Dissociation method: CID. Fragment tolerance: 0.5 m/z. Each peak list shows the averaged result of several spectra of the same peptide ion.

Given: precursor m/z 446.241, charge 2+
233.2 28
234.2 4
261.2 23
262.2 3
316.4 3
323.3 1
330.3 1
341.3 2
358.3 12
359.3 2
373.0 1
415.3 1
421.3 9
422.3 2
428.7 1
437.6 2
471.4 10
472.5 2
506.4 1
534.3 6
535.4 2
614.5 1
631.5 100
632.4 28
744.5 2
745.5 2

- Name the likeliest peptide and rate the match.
  FLC(cam)IPNK
Probability correct: 0.99
Not ruled out: none in contention

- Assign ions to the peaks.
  [(631.5, "y5"), (632.4, "y5+i"), (233.2, "a2"), (261.2, "y2 or b2"), (358.3, "y3"), (471.4, "y4"), (421.3, "b3"), (534.3, "b4"), (316.4, "y5(2+)"), (744.5, "y6"), (472.5, "y4+i"), (359.3, "y3+i"), (422.3, "b3+i"), (535.4, "b4+i")]

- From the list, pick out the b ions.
  b3 and b4.

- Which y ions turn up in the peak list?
  y3, y4, y5 and y6.

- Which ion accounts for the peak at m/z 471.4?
  mz=471.4; ion=y4; description=the last 4 residues (IPNK), charge 1+